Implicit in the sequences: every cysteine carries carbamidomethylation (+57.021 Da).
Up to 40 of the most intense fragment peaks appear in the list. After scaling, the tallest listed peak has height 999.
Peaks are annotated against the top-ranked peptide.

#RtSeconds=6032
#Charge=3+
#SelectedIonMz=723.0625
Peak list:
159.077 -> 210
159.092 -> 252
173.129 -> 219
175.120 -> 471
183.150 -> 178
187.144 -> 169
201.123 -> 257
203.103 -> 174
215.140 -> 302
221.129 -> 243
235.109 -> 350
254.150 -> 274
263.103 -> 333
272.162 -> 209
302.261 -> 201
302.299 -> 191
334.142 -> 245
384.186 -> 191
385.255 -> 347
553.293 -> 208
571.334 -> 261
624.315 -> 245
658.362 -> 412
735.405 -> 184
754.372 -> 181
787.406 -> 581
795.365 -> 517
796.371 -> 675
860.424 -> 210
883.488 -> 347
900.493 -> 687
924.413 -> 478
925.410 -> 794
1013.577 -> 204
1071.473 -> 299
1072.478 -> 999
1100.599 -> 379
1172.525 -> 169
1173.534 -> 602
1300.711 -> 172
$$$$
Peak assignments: 159.092: Imm-W, 175.120: y1, 203.103: b2, 254.150: int. SAL-H2O, 272.162: int. SAL, 384.186: b5-H2O, 385.255: y3, 553.293: int. PPSALS, 571.334: y4, 658.362: y5, 754.372: b9, 787.406: y6, 883.488: y16^2, 900.493: y7, 1013.577: y8, 1100.599: y9, 1300.711: y11
Likeliest peptide: TTGAAPPSALSLSLLESWPLR, probability 99%
Error: -1.3 ppm
Intensity explained: 40%
Protein: ATP synthase: assembly factor for F1 component (atp10, D7G2P9)
Residues: 250-270
Taxon: Ectocarpus siliculosus
Order taken from the database: G3-A5, P6-A9, S11-L12, P19-L20

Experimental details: This sample is of Ectocarpus siliculosus origin. The sample: strain: Ec32; material: histones from isolated nuclei; extract: acid-extracted histones, SDS-PAGE gel band, protease digest. Digested with trypsin. The mass spectrometer used was Q Exactive HF-X, with HCD as the fragmentation method.